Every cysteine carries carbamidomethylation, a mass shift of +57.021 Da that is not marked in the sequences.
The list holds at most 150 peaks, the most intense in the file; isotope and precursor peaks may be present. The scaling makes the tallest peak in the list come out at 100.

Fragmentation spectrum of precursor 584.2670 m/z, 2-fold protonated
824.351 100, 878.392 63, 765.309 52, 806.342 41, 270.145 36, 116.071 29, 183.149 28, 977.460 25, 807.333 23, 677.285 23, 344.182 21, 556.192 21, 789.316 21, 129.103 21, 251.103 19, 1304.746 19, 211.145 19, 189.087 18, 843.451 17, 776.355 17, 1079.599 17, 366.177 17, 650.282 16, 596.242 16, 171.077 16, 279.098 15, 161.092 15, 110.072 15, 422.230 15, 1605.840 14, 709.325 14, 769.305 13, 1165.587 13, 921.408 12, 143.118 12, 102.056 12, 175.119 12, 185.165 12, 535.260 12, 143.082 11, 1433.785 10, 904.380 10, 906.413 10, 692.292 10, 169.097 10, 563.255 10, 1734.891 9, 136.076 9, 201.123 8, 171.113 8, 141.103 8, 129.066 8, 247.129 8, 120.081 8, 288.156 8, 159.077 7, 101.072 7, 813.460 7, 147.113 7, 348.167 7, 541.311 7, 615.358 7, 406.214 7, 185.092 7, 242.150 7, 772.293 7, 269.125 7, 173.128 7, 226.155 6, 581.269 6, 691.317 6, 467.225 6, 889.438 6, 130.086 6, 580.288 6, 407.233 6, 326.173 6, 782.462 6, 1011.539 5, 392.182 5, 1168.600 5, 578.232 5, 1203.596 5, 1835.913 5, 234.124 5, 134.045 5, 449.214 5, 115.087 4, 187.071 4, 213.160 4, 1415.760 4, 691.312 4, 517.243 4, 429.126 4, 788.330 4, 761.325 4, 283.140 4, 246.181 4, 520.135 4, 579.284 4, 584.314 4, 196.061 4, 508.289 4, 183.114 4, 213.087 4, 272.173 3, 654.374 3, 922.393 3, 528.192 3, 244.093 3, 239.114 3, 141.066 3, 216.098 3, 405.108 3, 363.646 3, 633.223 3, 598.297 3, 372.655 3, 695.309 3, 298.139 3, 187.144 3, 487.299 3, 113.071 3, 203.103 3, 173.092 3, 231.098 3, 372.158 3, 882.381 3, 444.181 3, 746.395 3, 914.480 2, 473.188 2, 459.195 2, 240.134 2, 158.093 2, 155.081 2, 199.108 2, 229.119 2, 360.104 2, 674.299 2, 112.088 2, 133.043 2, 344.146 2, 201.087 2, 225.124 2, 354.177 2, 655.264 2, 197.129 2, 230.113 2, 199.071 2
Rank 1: DYLVSNGEDR
Match confidence: 90%
PTMs: none
Calculated mass: 1166.5204 Da
Precursor mass error: -0.8 ppm
Cleavages seen: 5 of 9
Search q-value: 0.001
Measured neutral mass: 1166.519 Da
Order not shown by the fragments: D1-Y2, S5-E8
Labelled peaks:
imm E	102.056
imm R-NH3	112.088
imm Y	136.076
y1-NH3	158.093
y1	175.119
a2	251.103
b2	279.098
b3	392.182
y6	677.285
y7	776.355
b8	878.392
y8	889.438

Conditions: The origin of the sample is Trypanosoma brucei. Sample conditions: material: cells; time: bloodstream form. Enzyme: trypsin. Spectra from Q Exactive. The peak lists were processed by MaxQuant, which moves fragments of known charge to their 1+ m/z.